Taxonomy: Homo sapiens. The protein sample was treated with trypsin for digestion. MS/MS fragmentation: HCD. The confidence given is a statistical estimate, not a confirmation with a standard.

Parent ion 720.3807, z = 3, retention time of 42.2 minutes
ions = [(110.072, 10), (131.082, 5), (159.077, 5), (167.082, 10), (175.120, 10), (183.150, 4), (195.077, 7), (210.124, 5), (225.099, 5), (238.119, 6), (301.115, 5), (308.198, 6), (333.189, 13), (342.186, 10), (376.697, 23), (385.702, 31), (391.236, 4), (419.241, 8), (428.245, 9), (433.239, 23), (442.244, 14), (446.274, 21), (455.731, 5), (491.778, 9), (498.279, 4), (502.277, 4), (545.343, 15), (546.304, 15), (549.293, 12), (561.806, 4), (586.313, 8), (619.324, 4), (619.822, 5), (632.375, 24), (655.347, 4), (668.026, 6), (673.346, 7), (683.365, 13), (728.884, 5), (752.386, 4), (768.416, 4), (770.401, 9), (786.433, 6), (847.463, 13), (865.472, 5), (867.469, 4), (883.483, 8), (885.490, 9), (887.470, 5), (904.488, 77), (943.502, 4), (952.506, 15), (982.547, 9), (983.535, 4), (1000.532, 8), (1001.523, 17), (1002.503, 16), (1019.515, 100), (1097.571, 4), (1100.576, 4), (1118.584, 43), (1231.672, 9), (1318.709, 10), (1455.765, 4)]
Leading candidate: ASPPITHHSIVN(+0.98)GQSSVLSAR
P(correct): 99%
Formula: C92H151N29O31; Calculated mass: 2158.1131 Da; Mass error: +3.3 ppm; Bonds covered: 14 of 20; Protein: Forkhead box protein P2 (FOXP2, O15409)
Assignments: imm. H (110.07) | a(2)+ (131.08) | b(2)+ (159.08) | y(1)+ (175.12) | HS internal (225.10) | b(3)-H2O+ (238.12) | N(+0.98)GQ internal (301.12) | PPI internal (308.20) | y(3)+ (333.19) | y(4)+ (446.27) | b(9)-H2O++ (455.73) | y(5)+ (545.34) | PPITH internal (546.30) | b(11)-H2O++ (561.81) | PITHH internal (586.31) | b(12)-H2O++ (619.32) | b(12)-H2O++ M+1 (619.82) | y(6)+ (632.38) | PITHHS internal (673.35) | PPITHH internal (683.37) | y(8)+ (847.46) | y(9)+ (904.49) | y(18)-H2O++ (943.50) | y(18)++ (952.51) | y(10)+ (1019.52) | y(11)-H2O+ (1100.58) | y(11)+ (1118.58) | y(12)+ (1231.67) | y(13)+ (1318.71) | y(14)+ (1455.77)